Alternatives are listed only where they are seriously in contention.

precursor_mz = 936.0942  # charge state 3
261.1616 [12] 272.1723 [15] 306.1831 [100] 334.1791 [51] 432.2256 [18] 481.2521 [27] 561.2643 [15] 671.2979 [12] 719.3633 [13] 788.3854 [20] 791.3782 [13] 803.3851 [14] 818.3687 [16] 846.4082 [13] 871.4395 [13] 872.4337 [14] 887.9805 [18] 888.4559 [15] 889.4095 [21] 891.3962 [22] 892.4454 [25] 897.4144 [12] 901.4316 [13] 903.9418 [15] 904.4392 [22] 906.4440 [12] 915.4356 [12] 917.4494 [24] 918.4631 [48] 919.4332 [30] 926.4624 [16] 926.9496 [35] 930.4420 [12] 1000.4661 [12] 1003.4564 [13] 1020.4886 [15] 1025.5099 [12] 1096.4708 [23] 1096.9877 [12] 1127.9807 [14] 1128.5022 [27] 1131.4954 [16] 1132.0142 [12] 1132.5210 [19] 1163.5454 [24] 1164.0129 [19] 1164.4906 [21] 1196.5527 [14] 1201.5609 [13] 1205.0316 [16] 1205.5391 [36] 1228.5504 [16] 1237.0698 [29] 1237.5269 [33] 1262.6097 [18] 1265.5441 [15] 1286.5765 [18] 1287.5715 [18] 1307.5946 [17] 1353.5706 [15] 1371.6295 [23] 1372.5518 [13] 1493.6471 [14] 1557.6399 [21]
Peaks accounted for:
y4	432.2256
y5 +E	561.2643
y8 +GAV	788.3854
y9 +E	917.4494
y14	1557.6399
y21++	1127.9807
y23++ +FA	1237.0698
b2 +[Carbamidomethyl]-IY	334.1791
b3 +F	481.2521
y11-CH4SO	1163.5454
y13-H2O	1353.5706
y23-NH3++	1228.5504
b24-H2O++	1307.5946
a2	306.1831
Suggested sequence: [Carbamidomethyl]-IYFAGTETATHWSGYM[Oxidation]EGAVEAGER (less likely)
Measured neutral mass: 2805.261 Da

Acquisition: organism=Homo sapiens. Conditions of this sample: material: kidney biopsy, formalin-fixed paraffin-embedded; clinical group: focal segmental glomerulosclerosis (children). Proteins were cut into peptides with trypsin. Instrument = Q Exactive HF; fragmentation = HCD.